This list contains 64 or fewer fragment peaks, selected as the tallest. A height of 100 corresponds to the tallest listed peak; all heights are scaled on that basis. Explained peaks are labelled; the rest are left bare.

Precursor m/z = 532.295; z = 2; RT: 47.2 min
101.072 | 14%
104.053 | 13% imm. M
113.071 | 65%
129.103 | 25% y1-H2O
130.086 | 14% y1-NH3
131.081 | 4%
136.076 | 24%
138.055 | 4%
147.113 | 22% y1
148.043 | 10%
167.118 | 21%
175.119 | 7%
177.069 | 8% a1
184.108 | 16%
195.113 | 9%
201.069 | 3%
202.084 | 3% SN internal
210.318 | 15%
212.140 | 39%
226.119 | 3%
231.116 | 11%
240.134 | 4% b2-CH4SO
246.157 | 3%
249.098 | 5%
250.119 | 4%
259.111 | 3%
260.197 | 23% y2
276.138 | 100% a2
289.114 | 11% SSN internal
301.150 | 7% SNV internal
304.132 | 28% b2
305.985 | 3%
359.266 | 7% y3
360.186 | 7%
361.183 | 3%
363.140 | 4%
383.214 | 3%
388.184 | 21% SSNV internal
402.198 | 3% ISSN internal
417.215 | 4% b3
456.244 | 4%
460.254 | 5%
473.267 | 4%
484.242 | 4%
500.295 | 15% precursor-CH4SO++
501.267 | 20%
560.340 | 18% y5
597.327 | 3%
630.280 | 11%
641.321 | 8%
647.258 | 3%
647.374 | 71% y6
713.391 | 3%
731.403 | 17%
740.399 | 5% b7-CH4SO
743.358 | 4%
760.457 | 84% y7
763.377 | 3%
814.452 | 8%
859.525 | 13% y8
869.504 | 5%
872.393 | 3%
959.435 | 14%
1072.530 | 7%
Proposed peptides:
#1 [Carbamidomethyl]-M[Oxidation]VISSNVLK, 90%
Modifications: carbamidomethylation on the N-terminus and oxidation on M1
Formula: C45H82N12O15S
Bond coverage: 7 of 8
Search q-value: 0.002
Source protein: Acyl-CoA dehydrogenase, short-chain specific (acdB, Q188I5)

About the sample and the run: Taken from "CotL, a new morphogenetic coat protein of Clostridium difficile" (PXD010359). Material from Clostridioides difficile 630 was analysed. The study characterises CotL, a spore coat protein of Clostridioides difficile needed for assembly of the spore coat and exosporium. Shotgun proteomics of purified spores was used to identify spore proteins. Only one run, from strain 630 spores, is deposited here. Recorded for this sample: strain: 630; material: spores; extract: total spore proteins, urea 8 M. Peptides were produced with trypsin as the protease. Mass spectrometer Q Exactive HF, fragmentation HCD.